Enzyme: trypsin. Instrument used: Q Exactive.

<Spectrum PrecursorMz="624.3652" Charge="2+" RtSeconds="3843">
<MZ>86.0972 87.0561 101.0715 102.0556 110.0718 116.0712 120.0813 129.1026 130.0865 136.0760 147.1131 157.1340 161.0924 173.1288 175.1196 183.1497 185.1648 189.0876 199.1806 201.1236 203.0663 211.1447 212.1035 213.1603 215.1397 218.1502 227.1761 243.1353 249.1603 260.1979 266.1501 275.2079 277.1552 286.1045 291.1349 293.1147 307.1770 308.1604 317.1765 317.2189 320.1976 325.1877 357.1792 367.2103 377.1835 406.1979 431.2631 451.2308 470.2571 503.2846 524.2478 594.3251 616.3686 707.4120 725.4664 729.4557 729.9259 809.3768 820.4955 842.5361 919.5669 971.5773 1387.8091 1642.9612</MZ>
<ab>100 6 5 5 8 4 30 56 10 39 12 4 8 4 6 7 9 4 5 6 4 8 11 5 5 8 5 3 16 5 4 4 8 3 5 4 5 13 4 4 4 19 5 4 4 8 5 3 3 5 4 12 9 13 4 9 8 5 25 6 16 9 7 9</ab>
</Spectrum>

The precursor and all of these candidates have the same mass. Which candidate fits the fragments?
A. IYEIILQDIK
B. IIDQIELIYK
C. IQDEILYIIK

Chosen: A (IYEIILQDIK). Matched b and y ions per candidate: 9 for A, 3 for B and 3 for C.

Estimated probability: 0.99
Peak identities:
  147.1131 y1
  260.1979 y2
  503.2846 y4
  616.3686 y5
  729.4557 y6
  842.5361 y7
  971.5773 y8
  277.1552 b2
  406.1979 b3
  129.1026 y1-H2O
  130.0865 y1-NH3
  249.1603 a2
  357.1792 LQD internal
  86.0972 imm(L/I)
  101.0715 imm(Q)
  102.0556 imm(E)
  136.0760 imm(Y)